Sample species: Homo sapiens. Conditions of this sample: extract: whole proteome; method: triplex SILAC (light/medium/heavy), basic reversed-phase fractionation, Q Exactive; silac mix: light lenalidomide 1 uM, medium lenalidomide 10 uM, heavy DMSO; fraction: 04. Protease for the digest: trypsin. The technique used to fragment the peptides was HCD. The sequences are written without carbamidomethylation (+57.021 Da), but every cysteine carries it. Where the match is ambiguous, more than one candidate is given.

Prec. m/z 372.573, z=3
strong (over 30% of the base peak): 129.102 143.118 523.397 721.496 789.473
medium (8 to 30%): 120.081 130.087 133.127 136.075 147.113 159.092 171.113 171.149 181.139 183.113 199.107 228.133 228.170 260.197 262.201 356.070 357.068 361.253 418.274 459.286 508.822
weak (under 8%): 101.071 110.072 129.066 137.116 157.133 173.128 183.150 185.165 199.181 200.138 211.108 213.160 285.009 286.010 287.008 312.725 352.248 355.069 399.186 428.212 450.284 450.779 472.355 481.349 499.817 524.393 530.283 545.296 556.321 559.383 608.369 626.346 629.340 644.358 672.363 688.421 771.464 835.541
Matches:
1. VVKTESVLIK - 0.99
Mods: none; Chemical formula: C51H94N12O15; Calculated mass: 1114.6962 Da; Intensity explained: 41%; Measured neutral mass: 1114.697 Da; Residues the ladder does not order: V7-L8
Identified fragments: y1-H2O at 129.102; y1-NH3 at 130.087; y1 at 147.113; a2 at 171.149; y2 at 260.197; y8-H2O++ at 450.284; y8-NH3++ at 450.779; y8++ at 459.286; y4 at 472.355; y9-H2O++ at 499.817; y9++ at 508.822; y5 at 559.383; b6-H2O at 626.346; b6 at 644.358; y6 at 688.421; y7-H2O at 771.464; y7 at 789.473